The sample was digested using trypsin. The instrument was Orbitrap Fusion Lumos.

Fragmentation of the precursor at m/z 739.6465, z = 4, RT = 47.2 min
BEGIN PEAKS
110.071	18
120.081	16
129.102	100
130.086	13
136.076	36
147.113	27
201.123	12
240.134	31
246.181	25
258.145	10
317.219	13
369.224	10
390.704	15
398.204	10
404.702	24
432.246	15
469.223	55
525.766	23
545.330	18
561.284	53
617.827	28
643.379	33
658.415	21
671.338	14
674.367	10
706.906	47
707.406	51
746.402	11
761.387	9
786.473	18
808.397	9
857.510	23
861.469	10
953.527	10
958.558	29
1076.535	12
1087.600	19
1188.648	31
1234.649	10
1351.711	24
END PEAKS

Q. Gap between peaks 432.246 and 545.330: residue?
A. Here the gap is 113.084, a match for leucine or isoleucine (L/I) with its residue mass of 113.084.

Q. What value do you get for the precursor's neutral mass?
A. 2954.557 Da, which is the difference m/z − 1.00728 multiplied by 4.

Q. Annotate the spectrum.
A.
y1: 147.11
y2: 246.18
y3: 317.22
y4: 432.25
y5: 545.33
y6: 658.42
y7: 786.47
y8: 857.51
y9: 958.56
y10: 1087.60
y11: 1188.65
y12: 1351.71
y15^2: 861.47
y17^2: 953.53
b2: 258.15
b7: 671.34
b8: 808.40
b8^2: 404.70
b9^2: 469.22
b10^2: 525.77
b11^2: 561.28
b12: 1234.65
b12^2: 617.83
b13^2: 674.37
y1-H2O: 129.10
y1-NH3: 130.09
b2-H2O: 240.13
immonium H: 110.07
immonium Y: 136.08

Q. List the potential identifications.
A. KEVEGAGHELALLEKYTETAQLLDAVK
Est. probability: 0.99
Competing matches: none found

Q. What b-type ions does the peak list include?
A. b2, b7, b8, b9, b10, b11, b12 and b13.